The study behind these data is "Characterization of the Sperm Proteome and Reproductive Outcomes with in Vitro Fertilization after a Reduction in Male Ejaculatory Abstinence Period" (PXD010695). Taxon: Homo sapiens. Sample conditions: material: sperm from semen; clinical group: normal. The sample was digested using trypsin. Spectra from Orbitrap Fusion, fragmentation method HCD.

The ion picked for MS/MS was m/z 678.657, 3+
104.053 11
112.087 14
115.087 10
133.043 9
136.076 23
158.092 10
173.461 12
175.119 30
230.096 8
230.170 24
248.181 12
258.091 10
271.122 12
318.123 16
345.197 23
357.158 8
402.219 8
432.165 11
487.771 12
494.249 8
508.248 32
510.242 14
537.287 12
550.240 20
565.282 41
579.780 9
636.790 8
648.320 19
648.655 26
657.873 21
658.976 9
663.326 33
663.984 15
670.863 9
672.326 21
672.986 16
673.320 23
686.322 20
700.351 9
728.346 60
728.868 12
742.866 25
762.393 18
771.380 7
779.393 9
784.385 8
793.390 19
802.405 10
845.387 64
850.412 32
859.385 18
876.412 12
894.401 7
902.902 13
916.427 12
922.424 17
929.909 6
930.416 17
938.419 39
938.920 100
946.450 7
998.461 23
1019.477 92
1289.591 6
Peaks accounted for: 175.12 = y1; 550.24 = y4; 663.33 = y5; 762.39 = y6; 922.42 = y7; 1019.48 = y8; 510.24 = y8++; 845.39 = y13++; 345.20 = b1; 402.22 = b2; 565.28 = b3; 728.35 = b4; 859.39 = b5; 508.25 = b6++; 636.79 = b8++; 686.32 = b9++; 742.87 = b10++; 793.39 = b11++; 850.41 = b12++; 158.09 = y1-NH3; 318.12 = y2-NH3; 432.17 = y3-NH3; 579.78 = y9-NH3++; 1289.59 = y10-NH3; 998.46 = b6-NH3; 784.39 = b11-H2O++; 537.29 = a3; 700.35 = a4; 672.99 = p-NH3+++; 230.10 = int. PC(cam)-CO; 258.09 = int. PC(cam); 357.16 = int. PC(cam)V; 104.05 = imm. M; 112.09 = imm. R-NH3; 133.04 = imm. C(cam); 136.08 = imm. Y; 230.17 = cleaved tag; 673.32 = p-NH3+++ M+1
Candidate: (tmt)-DGYYMRPC(cam)VLTNC(cam)R
Posterior probability: 0.99
Monoisotopic mass: 2032.9484 Da
Intensity explained: 65%
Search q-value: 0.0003
Protein match: 4-trimethylaminobutyraldehyde dehydrogenase (ALDH9A1, P49189)
Position in protein: 369-382
Protein's organism: Homo sapiens
Precursor neutral mass: 2032.949 Da